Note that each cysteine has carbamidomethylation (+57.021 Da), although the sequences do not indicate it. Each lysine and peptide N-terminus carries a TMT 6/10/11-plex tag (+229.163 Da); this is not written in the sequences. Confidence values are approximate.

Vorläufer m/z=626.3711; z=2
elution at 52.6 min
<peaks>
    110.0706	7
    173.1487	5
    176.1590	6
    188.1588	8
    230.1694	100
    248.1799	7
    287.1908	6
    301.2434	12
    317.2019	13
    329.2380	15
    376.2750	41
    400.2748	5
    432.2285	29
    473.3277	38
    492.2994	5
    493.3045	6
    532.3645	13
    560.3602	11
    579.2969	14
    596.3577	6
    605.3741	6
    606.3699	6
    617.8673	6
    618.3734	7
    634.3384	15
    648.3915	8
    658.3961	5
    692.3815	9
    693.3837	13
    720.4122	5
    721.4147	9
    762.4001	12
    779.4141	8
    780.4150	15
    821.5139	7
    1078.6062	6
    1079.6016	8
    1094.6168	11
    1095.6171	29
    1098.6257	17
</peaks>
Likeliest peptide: SDFLSPK
Certainty: confident
Formula: C52[13C]8H96N10[15N]2O16; Calculated monoisotopic mass: 1250.7276 Da; Precursor mass error: +0.0 ppm; Intensity explained: 48%; Cleavages seen: 6 of 6; From protein: DNA/RNA-binding protein KIN17 (Kin, Q8K339); Position in protein: 4-10; Species: Mus musculus; Neutral mass: 1250.728 Da
Annotated peaks:
230.1694 → intact tag
317.2019 → b1
376.2750 → y1
432.2285 → b2
473.3277 → y2
560.3602 → y3
579.2969 → b3
692.3815 → b4
779.4141 → b5

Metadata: The study covers Homo sapiens and Mus musculus. Recorded for this sample: method: TMT isobaric labelling, high pH reversed-phase fractionation, nanoLC-MS/MS DDA; fraction: fraction 3. The peptides result from digestion with trypsin. The spectra were recorded with HCD fragmentation.